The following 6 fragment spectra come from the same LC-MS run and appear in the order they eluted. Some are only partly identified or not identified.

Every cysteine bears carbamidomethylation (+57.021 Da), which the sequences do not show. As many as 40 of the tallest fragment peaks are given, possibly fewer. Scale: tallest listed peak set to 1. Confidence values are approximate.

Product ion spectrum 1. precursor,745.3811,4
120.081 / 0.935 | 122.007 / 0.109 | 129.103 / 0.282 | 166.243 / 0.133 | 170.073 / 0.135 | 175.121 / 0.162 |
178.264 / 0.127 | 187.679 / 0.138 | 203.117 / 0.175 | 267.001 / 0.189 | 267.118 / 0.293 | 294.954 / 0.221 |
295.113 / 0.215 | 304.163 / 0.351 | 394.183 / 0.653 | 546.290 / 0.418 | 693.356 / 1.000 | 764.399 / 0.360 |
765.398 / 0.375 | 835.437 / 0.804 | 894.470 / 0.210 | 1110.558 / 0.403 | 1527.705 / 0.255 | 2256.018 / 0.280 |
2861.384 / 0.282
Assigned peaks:
| m/z | ion |
|---|---|
| 175.12 | y1 +R |
| 304.16 | y2 +E |
| 546.29 | y4 +LE |
| 693.36 | y5 +F |
| 764.40 | y6 +A |
| 835.44 | y7 +A |
| 1110.56 | y9 +FQ |
| 295.11 | b2 +M[Oxidation]F |
| 394.18 | b3 +V |
| 765.40 | b6-17 |
| 267.12 | a2 |
| 120.08 | F immonium |
Peptide: M[Oxidation]FVFKITTTKQQDHFFQAAFLEER 90%
Calculated monoisotopic mass: 2977.4796 Da
Mass error: +5.2 ppm
Cleavages seen: 9 of 23
Stretches of unproven order: M1-F2, F4-F15, F16-Q17, L21-E22

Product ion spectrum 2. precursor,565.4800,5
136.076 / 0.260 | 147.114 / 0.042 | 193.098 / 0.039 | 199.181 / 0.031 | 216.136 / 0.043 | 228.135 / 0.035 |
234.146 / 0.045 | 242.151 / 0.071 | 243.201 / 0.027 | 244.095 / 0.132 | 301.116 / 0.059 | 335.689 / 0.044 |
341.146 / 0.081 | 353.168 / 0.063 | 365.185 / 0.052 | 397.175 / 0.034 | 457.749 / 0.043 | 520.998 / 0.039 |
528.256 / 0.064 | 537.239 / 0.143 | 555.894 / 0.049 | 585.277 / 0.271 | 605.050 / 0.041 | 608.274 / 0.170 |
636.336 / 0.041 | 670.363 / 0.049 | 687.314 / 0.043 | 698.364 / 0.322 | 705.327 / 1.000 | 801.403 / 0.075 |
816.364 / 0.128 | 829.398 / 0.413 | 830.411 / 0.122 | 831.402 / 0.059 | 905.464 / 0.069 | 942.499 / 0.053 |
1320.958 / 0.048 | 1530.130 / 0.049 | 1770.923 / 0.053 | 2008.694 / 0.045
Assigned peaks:
| m/z | ion |
|---|---|
| 147.11 | y1 +K |
| 234.15 | y2 +S |
| 365.19 | y3 +M |
| 537.24 | y5 +GD |
| 608.27 | y6 +A |
| 705.33 | y7 +P |
| 353.17 | y7(2+) |
| 528.26 | b4 |
| 585.28 | b5 +G |
| 698.36 | b6 +L |
| 829.40 | b7 +M |
| 216.14 | y2-18 |
| 687.31 | y7-18 |
| 816.36 | y8-17 |
| 670.36 | a6 |
| 242.15 | LQ internal |
| 244.10 | AGD internal |
| 341.15 | PAGD internal |
| 136.08 | Y immonium |
Peptide: NRQEGLMIASSLLN[Deamidated]EGYLQPAGDMSK 70%; alternatively NRQEGLMIASSLLNEGYLQ[Deamidated]PAGDMSK 15%
The fragments leave the site open.

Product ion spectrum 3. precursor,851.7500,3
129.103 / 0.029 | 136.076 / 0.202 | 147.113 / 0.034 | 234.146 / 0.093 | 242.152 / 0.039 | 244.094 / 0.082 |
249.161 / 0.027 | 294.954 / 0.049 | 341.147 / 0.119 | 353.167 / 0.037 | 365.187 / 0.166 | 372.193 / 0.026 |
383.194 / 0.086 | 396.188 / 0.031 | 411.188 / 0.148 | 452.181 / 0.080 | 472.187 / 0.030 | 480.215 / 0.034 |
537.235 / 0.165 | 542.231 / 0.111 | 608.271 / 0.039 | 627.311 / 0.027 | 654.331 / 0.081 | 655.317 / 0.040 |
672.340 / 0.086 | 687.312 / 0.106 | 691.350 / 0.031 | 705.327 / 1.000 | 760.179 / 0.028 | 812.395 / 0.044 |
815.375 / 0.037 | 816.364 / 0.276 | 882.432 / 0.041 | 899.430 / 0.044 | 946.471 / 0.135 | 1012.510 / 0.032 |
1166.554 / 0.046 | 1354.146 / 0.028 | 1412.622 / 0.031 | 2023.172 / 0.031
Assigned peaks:
| m/z | ion |
|---|---|
| 147.11 | y1 +K |
| 234.15 | y2 +S |
| 365.19 | y3 +M |
| 480.22 | y4 +D |
| 537.24 | y5 +G |
| 608.27 | y6 +A |
| 705.33 | y7 +P |
| 353.17 | y7(2+) |
| 946.47 | y9 +LQ |
| 1166.55 | y11 +GY |
| 672.34 | b6 |
| 129.10 | y1-18 |
| 687.31 | y7-18 |
| 815.38 | y8-18 |
| 816.36 | y8-17 |
| 411.19 | b4-17 |
| 542.23 | b5-17 |
| 654.33 | b6-18 |
| 655.32 | b6-17 |
| 812.40 | b8-18 |
| 899.43 | b9-18 |
| 1012.51 | b10-18 |
| 242.15 | LQ internal |
| 244.09 | AGD internal |
| 341.15 | PAGD internal |
| 472.19 | PAGDM internal |
| 136.08 | Y immonium |
Peptide: QEGLMIASSLLN[Deamidated]EGYLQPAGDMSK 85%
Calculated monoisotopic mass: 2552.2138 Da
Mass error: +5.6 ppm
Cleavages seen: 10 of 23
Stretches of unproven order: Q1-I6, A7-E13, G14-Y15, L16-Q17

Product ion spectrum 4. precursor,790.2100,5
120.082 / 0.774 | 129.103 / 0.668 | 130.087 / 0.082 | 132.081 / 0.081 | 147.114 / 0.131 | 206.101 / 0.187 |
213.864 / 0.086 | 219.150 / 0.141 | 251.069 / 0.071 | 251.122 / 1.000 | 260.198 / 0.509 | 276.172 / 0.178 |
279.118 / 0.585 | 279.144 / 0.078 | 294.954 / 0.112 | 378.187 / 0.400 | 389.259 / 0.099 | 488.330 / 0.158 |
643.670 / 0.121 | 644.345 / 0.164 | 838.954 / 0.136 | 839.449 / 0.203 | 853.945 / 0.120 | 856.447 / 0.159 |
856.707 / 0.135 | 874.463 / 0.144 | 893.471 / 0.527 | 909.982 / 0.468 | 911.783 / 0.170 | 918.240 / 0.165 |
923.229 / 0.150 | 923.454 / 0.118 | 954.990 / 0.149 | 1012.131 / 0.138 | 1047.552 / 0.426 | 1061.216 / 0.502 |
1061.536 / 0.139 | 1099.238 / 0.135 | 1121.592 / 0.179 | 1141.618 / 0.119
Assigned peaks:
| m/z | ion |
|---|---|
| 147.11 | y1 +K |
| 260.20 | y2 +I |
| 644.35 | y10(2+) |
| 838.95 | y13(2+) +FLE |
| 874.46 | y14(2+) +A |
| 909.98 | y15(2+) +A |
| 1047.55 | y17(2+) +FQ |
| 279.12 | b2 +MF |
| 378.19 | b3 +V |
| 129.10 | y1-18 |
| 130.09 | y1-17 |
| 1141.62 | y9-17 |
| 251.12 | a2 |
| 276.17 | FK internal |
| 389.26 | FKI internal |
| 120.08 | F immonium |
| 839.45 | y13(2+) M+1 |
Peptide: MFVFKITTTKQQDHFFQAAFLEERDAWVRDIK at M+1 50%; alternatively MFVFKITTTKQ[Deamidated]QDHFFQAAFLEERDAWVRDIK 20%; alternatively MFVFKITTTKQQ[Deamidated]DHFFQAAFLEERDAWVRDIK 20%

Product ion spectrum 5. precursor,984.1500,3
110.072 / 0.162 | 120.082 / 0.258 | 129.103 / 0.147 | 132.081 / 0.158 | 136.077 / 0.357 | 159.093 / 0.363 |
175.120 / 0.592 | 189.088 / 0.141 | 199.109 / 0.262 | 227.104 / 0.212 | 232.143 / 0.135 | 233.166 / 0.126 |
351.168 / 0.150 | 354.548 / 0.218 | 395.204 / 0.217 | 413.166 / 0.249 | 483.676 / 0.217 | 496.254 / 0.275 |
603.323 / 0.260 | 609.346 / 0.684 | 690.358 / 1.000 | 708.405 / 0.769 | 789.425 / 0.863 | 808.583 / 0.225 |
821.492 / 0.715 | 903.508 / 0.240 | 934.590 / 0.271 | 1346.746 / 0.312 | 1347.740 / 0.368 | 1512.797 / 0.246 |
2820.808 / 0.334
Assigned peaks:
| m/z | ion |
|---|---|
| 175.12 | y1 +R |
| 232.14 | y2 +G |
| 395.20 | y3 +Y |
| 496.25 | y4 +T |
| 609.35 | y5 +I |
| 708.41 | y6 +V |
| 821.49 | y7 +L |
| 934.59 | y8 +I |
| 1346.75 | y12 |
| 199.11 | PE-28 internal |
| 227.10 | PE internal |
| 120.08 | F immonium |
| 136.08 | Y immonium |
| 1347.74 | y12 M+1 |
Peptide: SLNFN[Deamidated]MSVSSMEYIPEGEILVITYGR 50%; alternatively SLN[Deamidated]FNMSVSSMEYIPEGEILVITYGR 40%
The fragments leave the site open.

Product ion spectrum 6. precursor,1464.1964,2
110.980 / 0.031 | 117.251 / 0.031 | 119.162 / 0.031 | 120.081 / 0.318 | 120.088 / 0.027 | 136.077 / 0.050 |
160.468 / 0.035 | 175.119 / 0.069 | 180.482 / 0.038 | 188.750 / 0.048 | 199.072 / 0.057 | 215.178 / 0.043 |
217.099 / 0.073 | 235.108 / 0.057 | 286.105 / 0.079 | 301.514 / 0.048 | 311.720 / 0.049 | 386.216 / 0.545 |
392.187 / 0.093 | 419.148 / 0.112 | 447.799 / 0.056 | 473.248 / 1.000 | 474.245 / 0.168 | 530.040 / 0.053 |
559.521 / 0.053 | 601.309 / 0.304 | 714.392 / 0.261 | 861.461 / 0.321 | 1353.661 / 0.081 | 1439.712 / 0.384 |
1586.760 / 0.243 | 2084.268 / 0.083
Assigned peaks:
| m/z | ion |
|---|---|
| 175.12 | y1 +R |
| 386.22 | y3 +PN |
| 473.25 | y4 +S |
| 601.31 | y5 +Q |
| 714.39 | y6 +L |
| 861.46 | y7 +F |
| 1439.71 | y12 |
| 1586.76 | y13 +F |
| 419.15 | b4 |
| 286.11 | b3-18 |
| 217.10 | FS-18 internal |
| 235.11 | FS internal |
| 120.08 | F immonium |
| 136.08 | Y immonium |
Peptide: SSEDFSAIDYLLFSSFQEFLQSPNR 90%
Calculated monoisotopic mass: 2926.3661 Da
Mass error: +4.1 ppm
Cleavages seen: 9 of 24
Stretches of unproven order: S1-D4, F5-L12, S14-E18, P23-N24

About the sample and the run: The sample was taken from Homo sapiens. The protease here was trypsin. Method used for fragmentation: HCD.